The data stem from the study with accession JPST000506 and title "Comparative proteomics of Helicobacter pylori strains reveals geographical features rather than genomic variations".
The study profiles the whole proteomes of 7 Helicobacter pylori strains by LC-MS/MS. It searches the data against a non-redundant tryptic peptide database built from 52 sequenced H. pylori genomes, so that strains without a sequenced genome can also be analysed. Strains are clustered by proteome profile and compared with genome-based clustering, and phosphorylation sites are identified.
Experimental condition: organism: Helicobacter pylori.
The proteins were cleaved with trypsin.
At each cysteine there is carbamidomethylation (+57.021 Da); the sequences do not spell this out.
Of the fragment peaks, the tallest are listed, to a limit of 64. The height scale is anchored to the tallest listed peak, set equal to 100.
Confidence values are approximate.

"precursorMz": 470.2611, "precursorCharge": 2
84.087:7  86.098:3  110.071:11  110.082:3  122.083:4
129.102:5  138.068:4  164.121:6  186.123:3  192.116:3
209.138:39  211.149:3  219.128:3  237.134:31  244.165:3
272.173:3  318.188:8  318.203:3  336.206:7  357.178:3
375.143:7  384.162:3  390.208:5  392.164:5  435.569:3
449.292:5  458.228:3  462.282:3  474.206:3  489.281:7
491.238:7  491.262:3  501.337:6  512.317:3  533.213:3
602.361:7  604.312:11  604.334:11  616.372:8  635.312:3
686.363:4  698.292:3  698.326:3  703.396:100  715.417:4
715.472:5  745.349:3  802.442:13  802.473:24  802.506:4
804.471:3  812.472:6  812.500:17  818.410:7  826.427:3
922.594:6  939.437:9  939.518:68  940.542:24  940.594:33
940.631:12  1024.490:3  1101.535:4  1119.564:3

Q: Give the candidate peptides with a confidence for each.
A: HVVLVCGR (almost certain, 98%)

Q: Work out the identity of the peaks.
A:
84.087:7 [?]  86.098:3 [immonium L/I]  110.071:11 [immonium H]  110.082:3 [?]  122.083:4 [?]
129.102:5 [?]  138.068:4 [?]  164.121:6 [?]  186.123:3 [?]  192.116:3 [?]
209.138:39 [a2+]  211.149:3 [?]  219.128:3 [b2-H2O+]  237.134:31 [b2+]  244.165:3 [?]
272.173:3 [?]  318.188:8 [b3-H2O+]  318.203:3 [?]  336.206:7 [b3+]  357.178:3 [?]
375.143:7 [y3-NH3+]  384.162:3 [?]  390.208:5 [?]  392.164:5 [y3+]  435.569:3 [?]
449.292:5 [b4+]  458.228:3 [?]  462.282:3 [?]  474.206:3 [y4-NH3+]  489.281:7 [?]
491.238:7 [y4+]  491.262:3 [?]  501.337:6 [?]  512.317:3 [?]  533.213:3 [?]
602.361:7 [?]  604.312:11 [?]  604.334:11 [y5+]  616.372:8 [?]  635.312:3 [?]
686.363:4 [y6-NH3+]  698.292:3 [?]  698.326:3 [?]  703.396:100 [y6+]  715.417:4 [?]
715.472:5 [?]  745.349:3 [?]  802.442:13 [?]  802.473:24 [y7+]  802.506:4 [?]
804.471:3 [?]  812.472:6 [?]  812.500:17 [?]  818.410:7 [?]  826.427:3 [?]
922.594:6 [?]  939.437:9 [?]  939.518:68 [?]  940.542:24 [?]  940.594:33 [?]
940.631:12 [?]  1024.490:3 [?]  1101.535:4 [?]  1119.564:3 [?]

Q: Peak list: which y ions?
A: y3, y4, y5, y6 and y7.

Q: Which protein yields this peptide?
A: tRNA (guanine-N(1)-)-methyltransferase (trmD, O25766, Helicobacter pylori), residues 103 to 110.

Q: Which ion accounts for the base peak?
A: The identity of the m/z 703.396 peak is y6+: the last 6 residues (VLVCGR), charge 1+.